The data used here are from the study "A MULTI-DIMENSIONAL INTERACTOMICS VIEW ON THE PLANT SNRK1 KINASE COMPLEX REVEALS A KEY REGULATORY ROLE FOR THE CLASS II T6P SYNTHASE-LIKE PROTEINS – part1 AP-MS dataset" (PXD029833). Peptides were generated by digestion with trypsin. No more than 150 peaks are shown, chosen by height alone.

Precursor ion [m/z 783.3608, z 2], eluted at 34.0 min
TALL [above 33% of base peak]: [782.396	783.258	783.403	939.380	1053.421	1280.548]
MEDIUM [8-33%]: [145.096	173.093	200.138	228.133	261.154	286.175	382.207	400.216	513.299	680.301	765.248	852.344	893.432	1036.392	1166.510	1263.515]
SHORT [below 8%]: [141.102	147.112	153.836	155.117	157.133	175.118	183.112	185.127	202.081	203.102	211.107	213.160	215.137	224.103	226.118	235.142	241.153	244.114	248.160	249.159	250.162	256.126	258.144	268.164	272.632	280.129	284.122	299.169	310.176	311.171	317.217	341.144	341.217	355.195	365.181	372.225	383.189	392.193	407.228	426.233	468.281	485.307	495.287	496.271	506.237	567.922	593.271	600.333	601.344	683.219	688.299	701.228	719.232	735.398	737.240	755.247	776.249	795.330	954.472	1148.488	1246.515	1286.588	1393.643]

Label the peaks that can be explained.
147.112 y1; 261.154 y2; 392.193 y3; 506.237 y4; 593.271 y5; 680.301 y6; 795.330 y7; 852.344 y8; 939.380 y9; 1053.421 y10; 1166.510 y11; 1280.548 y12; 1393.643 y13; 173.093 b2; 286.175 b3; 400.216 b4; 513.299 b5; 1036.392 y10-NH3; 1148.488 y11-H2O; 1263.515 y12-NH3; 268.164 b3-H2O; 382.207 b4-H2O; 383.189 b4-NH3; 495.287 b5-H2O; 496.271 b5-NH3; 145.096 a2; 372.225 a4; 485.307 a5; 157.133 int(AI-CO); 185.127 int(AI); 200.138 int(IN-CO); 202.081 int(NS); 228.133 int(IN); 299.169 int(AIN); 341.217 int(INL)

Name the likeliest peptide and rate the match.
1. TAINLNSGDSSNMNK - near certain

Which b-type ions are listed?
b2, b3, b4 and b5.

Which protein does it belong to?
A_IG002N01.4 protein (A_IG002N01.4, O04604), residues 512 to 526 (shared; other genes: 6).